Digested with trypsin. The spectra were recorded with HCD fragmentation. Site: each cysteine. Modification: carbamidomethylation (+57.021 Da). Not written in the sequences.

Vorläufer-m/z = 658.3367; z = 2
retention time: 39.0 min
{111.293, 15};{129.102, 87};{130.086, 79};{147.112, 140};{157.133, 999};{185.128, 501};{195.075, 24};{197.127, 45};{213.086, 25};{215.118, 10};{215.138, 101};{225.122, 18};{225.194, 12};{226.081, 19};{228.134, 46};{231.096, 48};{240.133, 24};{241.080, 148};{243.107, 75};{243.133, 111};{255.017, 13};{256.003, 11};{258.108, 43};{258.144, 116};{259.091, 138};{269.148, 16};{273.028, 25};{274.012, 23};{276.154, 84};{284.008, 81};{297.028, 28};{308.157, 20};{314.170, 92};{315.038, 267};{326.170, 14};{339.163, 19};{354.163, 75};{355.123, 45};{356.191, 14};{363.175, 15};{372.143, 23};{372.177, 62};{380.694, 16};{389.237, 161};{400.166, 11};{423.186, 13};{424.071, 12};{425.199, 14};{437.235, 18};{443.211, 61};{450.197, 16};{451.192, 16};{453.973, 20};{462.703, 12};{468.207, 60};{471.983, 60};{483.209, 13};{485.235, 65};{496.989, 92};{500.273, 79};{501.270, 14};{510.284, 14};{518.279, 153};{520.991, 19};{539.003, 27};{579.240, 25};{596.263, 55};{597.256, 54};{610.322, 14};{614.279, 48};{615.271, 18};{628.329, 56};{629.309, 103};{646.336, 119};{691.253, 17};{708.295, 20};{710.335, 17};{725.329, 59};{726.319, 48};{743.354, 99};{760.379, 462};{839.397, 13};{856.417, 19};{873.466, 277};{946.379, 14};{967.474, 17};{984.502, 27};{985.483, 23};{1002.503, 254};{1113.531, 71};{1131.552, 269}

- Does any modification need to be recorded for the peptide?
  Yes, deamidation on Q8.

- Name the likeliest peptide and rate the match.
  ALEELNQQ(deam)LEK
Probability: 0.98

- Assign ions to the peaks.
  y1-H2O at 129.102, y1-NH3 at 130.086, y1 at 147.112, a2 at 157.133, b2 at 185.128, LE-CO internal at 215.138, LE-H2O internal at 225.122, LN internal at 228.134, EE-CO internal at 231.096, EE-H2O internal at 241.080, NQ internal at 243.107, LE internal at 243.133, QQ(deam) internal at 258.108, y2-H2O at 258.144, EE internal at 259.091, y2 at 276.154, b3 at 314.170, LNQ internal at 356.191, y6-NH3 2+ at 372.177, y6 2+ at 380.694, y3 at 389.237, b4-H2O at 425.199, y7 2+ at 437.235, b4 at 443.211, ELNQ internal at 485.235, y4-H2O at 500.273, y4 at 518.279, y5-H2O at 628.329, y5-NH3 at 629.309, y5 at 646.336, y6-NH3 at 743.354, y6 at 760.379, y7 at 873.466, y8-H2O at 984.502, y8-NH3 at 985.483, y8 at 1002.503, y9-H2O at 1113.531, y9 at 1131.552